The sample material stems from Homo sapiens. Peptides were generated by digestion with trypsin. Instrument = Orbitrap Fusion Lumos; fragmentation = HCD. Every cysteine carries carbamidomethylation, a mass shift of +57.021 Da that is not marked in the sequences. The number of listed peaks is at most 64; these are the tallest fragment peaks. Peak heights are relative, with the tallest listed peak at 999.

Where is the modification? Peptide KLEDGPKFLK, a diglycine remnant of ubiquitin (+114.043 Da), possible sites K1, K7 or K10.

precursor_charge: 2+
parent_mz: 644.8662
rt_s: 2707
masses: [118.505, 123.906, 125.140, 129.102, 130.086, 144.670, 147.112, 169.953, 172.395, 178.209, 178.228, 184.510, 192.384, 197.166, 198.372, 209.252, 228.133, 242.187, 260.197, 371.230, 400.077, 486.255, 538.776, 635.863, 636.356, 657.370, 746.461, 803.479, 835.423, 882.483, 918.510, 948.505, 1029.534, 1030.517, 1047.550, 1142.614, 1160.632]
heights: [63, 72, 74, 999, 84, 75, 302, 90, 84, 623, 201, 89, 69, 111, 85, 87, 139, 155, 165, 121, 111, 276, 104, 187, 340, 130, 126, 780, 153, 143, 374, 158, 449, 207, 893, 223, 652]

The modification resides on K7; written in full, KLEDGPK[GG]FLK. Placement on K7 fits y1 at 147.112, y2 at 260.197 and b7 at 882.483; placement on K10 does not. Compatible with y6 at 803.479, y8 at 1047.550 and y9 at 1160.632: K7. Not compatible: K1.

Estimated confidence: 0.99
Peak assignments:
m/z 129.102: y1-18
m/z 1047.550: y8
m/z 803.479: y6
m/z 1160.632: y9
m/z 1029.534: b8
m/z 918.510: y7
m/z 636.356: parent-17^2+
m/z 147.112: y1
m/z 486.255: b4
m/z 1142.614: b9
m/z 1030.517: y8-17
m/z 635.863: parent-18^2+
m/z 260.197: y2
m/z 242.187: b2
m/z 882.483: b7
m/z 746.461: y5
m/z 371.230: b3
m/z 130.086: y1-17